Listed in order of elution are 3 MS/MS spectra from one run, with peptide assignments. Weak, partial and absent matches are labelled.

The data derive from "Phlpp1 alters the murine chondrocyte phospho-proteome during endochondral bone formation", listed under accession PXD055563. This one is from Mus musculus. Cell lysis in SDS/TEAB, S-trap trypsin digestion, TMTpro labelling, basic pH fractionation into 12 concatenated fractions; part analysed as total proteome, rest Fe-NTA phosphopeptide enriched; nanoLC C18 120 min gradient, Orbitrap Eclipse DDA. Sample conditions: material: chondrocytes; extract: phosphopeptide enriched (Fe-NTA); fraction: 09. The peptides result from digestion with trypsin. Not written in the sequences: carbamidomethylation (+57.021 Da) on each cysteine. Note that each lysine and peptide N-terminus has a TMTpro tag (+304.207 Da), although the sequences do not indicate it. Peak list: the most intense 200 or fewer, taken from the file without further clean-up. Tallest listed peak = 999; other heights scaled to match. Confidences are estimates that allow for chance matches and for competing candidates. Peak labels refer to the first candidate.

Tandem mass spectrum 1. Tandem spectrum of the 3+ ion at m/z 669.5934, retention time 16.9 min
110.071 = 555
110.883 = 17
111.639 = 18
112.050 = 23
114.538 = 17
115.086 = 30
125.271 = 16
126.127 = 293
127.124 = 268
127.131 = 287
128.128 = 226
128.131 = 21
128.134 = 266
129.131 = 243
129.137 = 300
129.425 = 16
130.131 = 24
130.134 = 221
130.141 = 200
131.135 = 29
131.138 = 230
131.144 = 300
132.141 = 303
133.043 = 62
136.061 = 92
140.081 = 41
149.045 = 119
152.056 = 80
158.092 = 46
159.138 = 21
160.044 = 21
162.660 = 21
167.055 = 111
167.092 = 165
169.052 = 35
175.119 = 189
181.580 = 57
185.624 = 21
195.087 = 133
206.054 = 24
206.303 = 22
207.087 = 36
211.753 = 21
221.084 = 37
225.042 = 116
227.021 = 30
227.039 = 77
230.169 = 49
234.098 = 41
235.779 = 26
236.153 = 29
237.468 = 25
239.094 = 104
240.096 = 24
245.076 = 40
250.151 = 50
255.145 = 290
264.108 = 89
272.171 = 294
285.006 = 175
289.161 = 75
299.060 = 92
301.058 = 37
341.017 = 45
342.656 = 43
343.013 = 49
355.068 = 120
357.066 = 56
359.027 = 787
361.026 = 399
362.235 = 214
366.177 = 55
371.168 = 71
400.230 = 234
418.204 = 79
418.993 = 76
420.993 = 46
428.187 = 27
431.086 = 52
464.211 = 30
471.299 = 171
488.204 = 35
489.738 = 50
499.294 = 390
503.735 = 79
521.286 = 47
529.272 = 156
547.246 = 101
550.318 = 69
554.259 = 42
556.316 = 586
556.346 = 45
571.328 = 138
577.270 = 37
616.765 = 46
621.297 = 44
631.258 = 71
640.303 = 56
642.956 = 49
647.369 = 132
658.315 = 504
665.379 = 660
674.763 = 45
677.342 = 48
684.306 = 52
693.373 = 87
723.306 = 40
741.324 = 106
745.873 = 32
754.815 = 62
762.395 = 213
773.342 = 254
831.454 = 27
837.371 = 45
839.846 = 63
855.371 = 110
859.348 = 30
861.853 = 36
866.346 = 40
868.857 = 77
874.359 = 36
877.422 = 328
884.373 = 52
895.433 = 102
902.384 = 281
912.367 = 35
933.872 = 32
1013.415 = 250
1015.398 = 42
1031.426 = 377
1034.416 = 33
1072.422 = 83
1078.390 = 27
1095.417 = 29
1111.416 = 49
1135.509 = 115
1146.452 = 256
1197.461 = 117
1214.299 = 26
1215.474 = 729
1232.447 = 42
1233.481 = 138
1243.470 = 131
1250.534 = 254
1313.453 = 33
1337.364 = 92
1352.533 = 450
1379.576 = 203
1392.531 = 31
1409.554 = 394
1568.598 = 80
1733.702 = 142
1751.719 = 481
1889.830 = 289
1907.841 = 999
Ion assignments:
m/z 110.071: imm. H
m/z 126.127: reporter ion
m/z 127.124: reporter ion
m/z 127.131: reporter ion
m/z 128.128: reporter ion
m/z 128.131: reporter ion
m/z 128.134: reporter ion
m/z 129.131: reporter ion
m/z 129.137: reporter ion
m/z 130.131: reporter ion
m/z 130.134: reporter ion
m/z 130.141: reporter ion
m/z 131.135: reporter ion
m/z 131.138: reporter ion
m/z 131.144: reporter ion
m/z 132.141: reporter ion
m/z 133.043: imm. C(cam)
m/z 158.092: y(1)-NH3
m/z 175.119: y(1)
m/z 289.161: y(2)
m/z 342.656: y(5)++
m/z 371.168: y(6)++
m/z 418.204: y(3)
m/z 428.187: y(7)++
m/z 521.286: b(2)
m/z 547.246: y(4)
m/z 677.342: b(4)-H3PO4
m/z 684.306: y(5)
m/z 741.324: y(6)
m/z 837.371: b(5)-H3PO4
m/z 855.371: y(7)
m/z 1015.398: y(8)
m/z 1072.422: y(9)
m/z 1232.447: y(10)
Matches:
1. TDS[Phospho]SCGCNGHEENR [50%]
2. TDSS[Phospho]CGCNGHEENR [30%]
Organism: Mus musculus

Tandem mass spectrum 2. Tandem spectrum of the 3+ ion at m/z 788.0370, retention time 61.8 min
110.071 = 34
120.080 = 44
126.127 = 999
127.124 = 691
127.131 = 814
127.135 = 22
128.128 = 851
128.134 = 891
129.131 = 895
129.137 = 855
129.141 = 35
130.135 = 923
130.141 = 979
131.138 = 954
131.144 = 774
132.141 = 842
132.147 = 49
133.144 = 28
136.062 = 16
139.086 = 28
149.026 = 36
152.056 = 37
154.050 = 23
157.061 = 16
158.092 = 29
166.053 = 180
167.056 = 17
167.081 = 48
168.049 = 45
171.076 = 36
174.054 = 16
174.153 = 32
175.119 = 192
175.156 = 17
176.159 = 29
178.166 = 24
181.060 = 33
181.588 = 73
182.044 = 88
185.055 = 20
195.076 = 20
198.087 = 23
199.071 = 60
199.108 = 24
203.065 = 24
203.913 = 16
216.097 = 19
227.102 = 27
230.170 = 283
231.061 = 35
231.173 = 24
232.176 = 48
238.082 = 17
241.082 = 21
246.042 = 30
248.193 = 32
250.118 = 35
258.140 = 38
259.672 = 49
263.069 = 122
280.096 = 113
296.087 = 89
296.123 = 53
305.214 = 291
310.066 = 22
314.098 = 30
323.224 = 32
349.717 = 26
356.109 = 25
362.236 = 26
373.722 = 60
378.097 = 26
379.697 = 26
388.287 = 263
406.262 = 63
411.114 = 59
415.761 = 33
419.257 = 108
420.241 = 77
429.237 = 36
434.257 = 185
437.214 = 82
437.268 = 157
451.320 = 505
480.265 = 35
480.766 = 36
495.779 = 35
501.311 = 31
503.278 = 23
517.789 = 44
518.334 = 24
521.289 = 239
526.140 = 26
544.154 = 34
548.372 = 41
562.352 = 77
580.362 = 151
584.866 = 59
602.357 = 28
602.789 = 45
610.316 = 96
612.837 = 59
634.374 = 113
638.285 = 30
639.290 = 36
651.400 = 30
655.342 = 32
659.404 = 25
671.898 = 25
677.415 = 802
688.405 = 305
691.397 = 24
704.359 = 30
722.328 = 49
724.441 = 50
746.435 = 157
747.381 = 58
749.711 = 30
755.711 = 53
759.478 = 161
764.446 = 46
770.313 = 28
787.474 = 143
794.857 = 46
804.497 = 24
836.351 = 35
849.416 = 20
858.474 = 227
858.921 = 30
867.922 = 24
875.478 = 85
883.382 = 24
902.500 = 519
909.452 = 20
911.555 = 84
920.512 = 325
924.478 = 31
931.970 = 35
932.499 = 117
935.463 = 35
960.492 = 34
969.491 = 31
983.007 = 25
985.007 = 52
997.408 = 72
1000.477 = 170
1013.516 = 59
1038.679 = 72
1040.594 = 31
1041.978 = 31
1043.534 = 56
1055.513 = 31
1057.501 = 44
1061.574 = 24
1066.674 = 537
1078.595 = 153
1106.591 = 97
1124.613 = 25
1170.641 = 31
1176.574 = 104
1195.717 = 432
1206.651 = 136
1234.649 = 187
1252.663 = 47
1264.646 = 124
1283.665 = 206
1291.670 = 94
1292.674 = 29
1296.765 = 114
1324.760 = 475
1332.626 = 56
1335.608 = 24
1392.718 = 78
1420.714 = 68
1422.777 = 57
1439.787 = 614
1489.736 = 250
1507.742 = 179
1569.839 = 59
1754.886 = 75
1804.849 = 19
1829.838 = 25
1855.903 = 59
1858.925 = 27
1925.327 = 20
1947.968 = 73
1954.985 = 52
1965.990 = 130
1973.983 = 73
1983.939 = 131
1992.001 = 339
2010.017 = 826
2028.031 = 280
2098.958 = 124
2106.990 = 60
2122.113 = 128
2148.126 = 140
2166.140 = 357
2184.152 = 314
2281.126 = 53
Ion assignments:
m/z 120.080: imm. F
m/z 126.127: reporter ion
m/z 127.124: reporter ion
m/z 127.131: reporter ion
m/z 127.135: reporter ion
m/z 128.128: reporter ion
m/z 128.134: reporter ion
m/z 129.131: reporter ion
m/z 129.137: reporter ion
m/z 129.141: reporter ion
m/z 130.135: reporter ion
m/z 130.141: reporter ion
m/z 131.138: reporter ion
m/z 131.144: reporter ion
m/z 132.141: reporter ion
m/z 132.147: reporter ion
m/z 133.144: reporter ion
m/z 259.672: b(2)++
m/z 305.214: tag ion
m/z 362.236: b(1)
m/z 373.722: y(4)-H3PO4++
m/z 451.320: y(1)
m/z 480.265: b(7)-H3PO4++
m/z 480.766: b(7)-H3PO4++ M+1
m/z 501.311: b(2)-NH3
m/z 518.334: b(2)
m/z 562.352: y(2)-H2O
m/z 580.362: y(2)
m/z 602.357: b(3)-NH3
m/z 602.789: b(8)++
m/z 659.404: y(3)-H2O
m/z 677.415: y(3)
m/z 688.405: b(4)-H3PO4
m/z 746.435: y(4)-H3PO4
m/z 875.478: y(5)-H3PO4
m/z 902.500: b(6)-H3PO4
m/z 932.499: y(6)-H3PO4
m/z 1000.477: b(6)
m/z 1057.501: b(7)
m/z 1106.591: b(8)-H3PO4
m/z 1234.649: b(9)-H3PO4
m/z 1264.646: y(9)-H3PO4
m/z 1291.670: b(10)-H3PO4
m/z 1292.674: b(10)-H3PO4 M+1
m/z 1332.626: b(9)
m/z 1420.714: b(11)-H3PO4
Matches:
1. GRTS[Phospho]VDGFQGES[Phospho]PEK [80%]
2. GRT[Phospho]SVDGFQGES[Phospho]PEK [15%]
Organism: Mus musculus

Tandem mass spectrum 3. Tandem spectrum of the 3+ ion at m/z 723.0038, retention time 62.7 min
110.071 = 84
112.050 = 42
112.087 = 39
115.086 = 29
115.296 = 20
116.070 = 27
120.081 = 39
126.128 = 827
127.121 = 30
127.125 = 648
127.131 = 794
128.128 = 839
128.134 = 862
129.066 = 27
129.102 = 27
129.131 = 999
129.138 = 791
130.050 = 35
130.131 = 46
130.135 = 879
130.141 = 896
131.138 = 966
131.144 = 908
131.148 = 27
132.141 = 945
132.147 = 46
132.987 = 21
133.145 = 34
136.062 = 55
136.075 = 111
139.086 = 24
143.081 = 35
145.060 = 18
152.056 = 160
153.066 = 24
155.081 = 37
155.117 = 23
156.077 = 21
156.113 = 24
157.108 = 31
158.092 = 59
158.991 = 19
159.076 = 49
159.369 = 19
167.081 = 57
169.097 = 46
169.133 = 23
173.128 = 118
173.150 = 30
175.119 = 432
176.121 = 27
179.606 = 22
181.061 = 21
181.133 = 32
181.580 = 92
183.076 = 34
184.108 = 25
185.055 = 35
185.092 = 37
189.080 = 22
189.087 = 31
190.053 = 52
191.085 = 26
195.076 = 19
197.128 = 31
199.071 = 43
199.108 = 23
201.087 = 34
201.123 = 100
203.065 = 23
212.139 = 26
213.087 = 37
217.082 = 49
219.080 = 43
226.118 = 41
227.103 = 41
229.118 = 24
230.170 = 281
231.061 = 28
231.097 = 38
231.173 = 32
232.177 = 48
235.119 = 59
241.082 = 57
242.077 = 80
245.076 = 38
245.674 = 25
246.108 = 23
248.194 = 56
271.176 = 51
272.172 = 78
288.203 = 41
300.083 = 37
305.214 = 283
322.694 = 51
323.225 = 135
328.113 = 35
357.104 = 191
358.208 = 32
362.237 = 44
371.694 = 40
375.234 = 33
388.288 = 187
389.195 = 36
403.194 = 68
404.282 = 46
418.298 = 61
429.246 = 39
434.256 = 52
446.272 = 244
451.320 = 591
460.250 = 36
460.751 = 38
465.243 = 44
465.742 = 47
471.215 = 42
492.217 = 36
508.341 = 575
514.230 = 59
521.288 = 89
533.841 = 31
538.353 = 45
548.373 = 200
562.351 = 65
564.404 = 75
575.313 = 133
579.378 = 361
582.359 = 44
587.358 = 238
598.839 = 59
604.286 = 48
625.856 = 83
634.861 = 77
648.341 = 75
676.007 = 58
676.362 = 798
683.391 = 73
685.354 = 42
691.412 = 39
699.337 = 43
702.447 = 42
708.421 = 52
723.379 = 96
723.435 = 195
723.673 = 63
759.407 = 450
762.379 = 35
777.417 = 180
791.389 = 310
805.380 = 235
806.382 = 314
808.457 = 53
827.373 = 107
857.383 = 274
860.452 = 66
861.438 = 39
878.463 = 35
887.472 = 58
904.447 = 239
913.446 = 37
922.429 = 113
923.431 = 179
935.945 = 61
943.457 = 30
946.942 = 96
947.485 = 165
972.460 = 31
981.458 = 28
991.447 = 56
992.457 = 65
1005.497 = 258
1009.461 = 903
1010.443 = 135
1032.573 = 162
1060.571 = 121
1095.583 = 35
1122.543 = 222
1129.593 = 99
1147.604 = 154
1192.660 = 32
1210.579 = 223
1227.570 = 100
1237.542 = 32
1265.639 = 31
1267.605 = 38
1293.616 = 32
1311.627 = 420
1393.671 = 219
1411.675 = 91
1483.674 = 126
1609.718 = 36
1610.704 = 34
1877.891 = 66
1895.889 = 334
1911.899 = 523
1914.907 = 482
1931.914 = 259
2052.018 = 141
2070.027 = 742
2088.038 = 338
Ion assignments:
m/z 112.087: imm. R-NH3
m/z 126.128: reporter ion
m/z 127.121: reporter ion
m/z 127.125: reporter ion
m/z 127.131: reporter ion
m/z 128.128: reporter ion
m/z 128.134: reporter ion
m/z 129.131: reporter ion
m/z 129.138: reporter ion
m/z 130.131: reporter ion
m/z 130.135: reporter ion
m/z 130.141: reporter ion
m/z 131.138: reporter ion
m/z 131.144: reporter ion
m/z 131.148: reporter ion
m/z 132.141: reporter ion
m/z 132.147: reporter ion
m/z 133.145: reporter ion
m/z 157.108: y(1)-H2O
m/z 158.092: y(1)-NH3
m/z 175.119: y(1)
m/z 176.121: y(1) M+1
m/z 179.606: y(3)-NH3++
m/z 271.176: y(2)-NH3
m/z 288.203: y(2)
m/z 305.214: tag ion
m/z 322.694: b(4)-H3PO4++
m/z 358.208: y(3)-NH3
m/z 375.234: y(3)
m/z 429.246: y(4)-NH3
m/z 446.272: y(4)
m/z 514.230: b(7)-H2O++
m/z 575.313: y(5)
m/z 587.358: b(3)-H3PO4
m/z 676.362: y(6)
m/z 759.407: b(5)-H3PO4
m/z 791.389: y(7)
m/z 857.383: b(5)
m/z 860.452: b(6)-H3PO4
m/z 922.429: y(8)
m/z 947.485: b(7)-H3PO4
m/z 991.447: y(9)-H2O
m/z 992.457: y(9)-H2O M+1
m/z 1009.461: y(9)
m/z 1060.571: b(8)-H3PO4
m/z 1122.543: y(10)
m/z 1147.604: b(9)-H3PO4
m/z 1227.570: b(9)-H2O
m/z 1393.671: b(11)-H3PO4
Matches:
1. RGS[Phospho]GDTSISMDTEASIR [95%]
Error: -2.4 ppm; Bonds covered: 11 of 16; Organism: Mus musculus